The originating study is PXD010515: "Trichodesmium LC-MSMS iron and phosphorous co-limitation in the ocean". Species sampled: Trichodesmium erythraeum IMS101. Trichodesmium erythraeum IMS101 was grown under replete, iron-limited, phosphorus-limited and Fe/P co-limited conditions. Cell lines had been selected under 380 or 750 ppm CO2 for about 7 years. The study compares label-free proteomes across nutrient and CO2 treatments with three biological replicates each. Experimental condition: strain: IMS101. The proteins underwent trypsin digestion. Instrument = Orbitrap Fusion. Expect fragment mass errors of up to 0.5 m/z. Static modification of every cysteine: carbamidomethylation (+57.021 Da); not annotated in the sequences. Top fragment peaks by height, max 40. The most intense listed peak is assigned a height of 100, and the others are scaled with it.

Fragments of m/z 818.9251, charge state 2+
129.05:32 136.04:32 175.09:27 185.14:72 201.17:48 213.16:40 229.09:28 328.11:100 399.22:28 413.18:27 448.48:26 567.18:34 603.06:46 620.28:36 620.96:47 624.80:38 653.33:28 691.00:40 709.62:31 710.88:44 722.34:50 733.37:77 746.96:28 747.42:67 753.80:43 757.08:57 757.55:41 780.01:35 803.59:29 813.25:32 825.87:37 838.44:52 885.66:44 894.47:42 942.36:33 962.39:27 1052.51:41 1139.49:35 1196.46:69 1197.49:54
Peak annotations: 722.34: y6; 894.47: y8 +GD; 1052.51: y10 +GT; 1139.49: y11 +S; 1196.46: y12 +G; 213.16: b2 +VL; 328.11: b3 +D; 129.05: y1-H2O; 567.18: b6-H2O; 185.14: a2; 413.18: a4; 136.04: immonium Y; 1197.49: y12 M+1
Proposed sequence: VLDIGSGTGDGYELLK - very likely, 90%
Modifications: none
Molecular formula: C72H117N17O26
Theoretical neutral mass: 1635.8356 Da
Intensity explained: 37%
Bond coverage: 7 of 15
From protein: Methyltransferase type 12 (Tery_1776, Q114N9)
Residues: 60-75
Taxon: Trichodesmium erythraeum
Order taken from the database: V1-L2, G7-T8, G9-D10, G11-K16